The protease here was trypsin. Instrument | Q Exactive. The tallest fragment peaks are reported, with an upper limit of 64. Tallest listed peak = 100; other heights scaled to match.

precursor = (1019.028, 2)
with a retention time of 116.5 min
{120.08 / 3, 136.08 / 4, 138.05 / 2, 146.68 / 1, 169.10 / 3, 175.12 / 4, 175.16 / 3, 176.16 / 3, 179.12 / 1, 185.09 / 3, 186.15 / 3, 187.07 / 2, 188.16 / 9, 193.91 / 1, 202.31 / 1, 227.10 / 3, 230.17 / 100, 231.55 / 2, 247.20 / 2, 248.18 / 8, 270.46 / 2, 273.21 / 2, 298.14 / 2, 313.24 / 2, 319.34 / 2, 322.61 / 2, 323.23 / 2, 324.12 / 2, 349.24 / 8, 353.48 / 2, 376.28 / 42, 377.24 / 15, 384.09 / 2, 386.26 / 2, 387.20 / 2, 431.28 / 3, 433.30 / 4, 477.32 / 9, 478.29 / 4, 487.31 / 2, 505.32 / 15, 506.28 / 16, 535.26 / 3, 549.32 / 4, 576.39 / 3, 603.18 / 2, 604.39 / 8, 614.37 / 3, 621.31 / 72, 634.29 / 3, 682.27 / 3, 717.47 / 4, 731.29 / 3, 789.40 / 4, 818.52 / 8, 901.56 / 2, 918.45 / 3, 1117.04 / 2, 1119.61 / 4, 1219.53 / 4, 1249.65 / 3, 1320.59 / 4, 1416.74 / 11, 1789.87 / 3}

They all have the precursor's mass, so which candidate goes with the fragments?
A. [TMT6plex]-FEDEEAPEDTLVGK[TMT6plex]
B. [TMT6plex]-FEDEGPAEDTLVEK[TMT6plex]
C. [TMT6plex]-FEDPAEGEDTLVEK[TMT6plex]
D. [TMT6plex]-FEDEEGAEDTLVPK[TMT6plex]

C - [TMT6plex]-FEDPAEGEDTLVEK[TMT6plex]. A count of matched b and y ions gives 6 for A, 11 for B, 14 for C and 6 for D.

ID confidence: 0.99
Peak labels: [(120.08, "F immonium"), (169.10, "PA internal"), (187.07, "EG internal"), (230.17, "whole tag"), (298.14, "PAE internal"), (349.24, "a1"), (376.28, "y1"), (377.24, "b1"), (478.29, "a2"), (487.31, "y2-H2O"), (505.32, "y2"), (506.28, "b2"), (604.39, "y3"), (621.31, "b3"), (717.47, "y4"), (789.40, "b5"), (818.52, "y5"), (918.45, "b6"), (1119.61, "y8"), (1219.53, "b9"), (1320.59, "b10"), (1416.74, "y11")]